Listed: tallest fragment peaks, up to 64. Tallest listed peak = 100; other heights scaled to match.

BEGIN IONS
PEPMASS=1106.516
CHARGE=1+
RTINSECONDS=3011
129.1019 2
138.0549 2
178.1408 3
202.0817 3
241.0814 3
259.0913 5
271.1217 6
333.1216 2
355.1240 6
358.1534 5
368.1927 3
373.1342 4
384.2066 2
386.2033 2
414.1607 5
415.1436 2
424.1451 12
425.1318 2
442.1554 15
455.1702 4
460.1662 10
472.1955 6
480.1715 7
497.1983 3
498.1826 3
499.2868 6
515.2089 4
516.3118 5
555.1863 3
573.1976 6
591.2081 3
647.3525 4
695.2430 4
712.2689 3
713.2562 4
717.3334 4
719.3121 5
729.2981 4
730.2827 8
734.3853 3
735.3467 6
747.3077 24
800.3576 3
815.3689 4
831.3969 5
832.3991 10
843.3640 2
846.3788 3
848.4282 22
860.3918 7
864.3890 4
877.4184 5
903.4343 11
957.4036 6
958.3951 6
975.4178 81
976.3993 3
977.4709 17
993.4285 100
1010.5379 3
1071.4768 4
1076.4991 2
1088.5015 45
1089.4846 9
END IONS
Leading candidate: EENSMRLDL [99%]
Mods: none
Formula: C44H75N13O18S
Monoisotopic mass: 1105.5074 Da
Bond coverage: 8 of 8
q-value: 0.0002
Organism: Homo sapiens
Stretches of unproven order: none
Interpreted peaks:
m/z 202.08: NS internal
m/z 259.09: b2
m/z 333.12: NSM internal
m/z 373.13: b3
m/z 442.16: b4-H2O
m/z 460.17: b4
m/z 499.29: y4-NH3
m/z 516.31: y4
m/z 573.20: b5-H2O
m/z 591.21: b5
m/z 647.35: y5
m/z 719.31: a6
m/z 729.30: b6-H2O
m/z 730.28: b6-NH3
m/z 734.39: y6
m/z 747.31: b6
m/z 831.40: y7-NH3
m/z 832.40: a7
m/z 843.36: b7-NH3
m/z 848.43: y7
m/z 860.39: b7
m/z 957.40: b8-H2O
m/z 958.40: b8-NH3
m/z 975.42: b8
m/z 977.47: y8
m/z 1088.50: prec-H2O
m/z 1089.48: prec-NH3

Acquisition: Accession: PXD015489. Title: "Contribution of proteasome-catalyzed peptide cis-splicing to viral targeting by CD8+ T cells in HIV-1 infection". The sample was prepared from Homo sapiens. Recorded for this sample: strain: C8166; material: T cell line cells; treatment: uninfected; extract: HLA class I-bound peptides (W6/32 immunoprecipitation). Sample preparation did not include digestion with a protease. Instrument used: Orbitrap Fusion Lumos.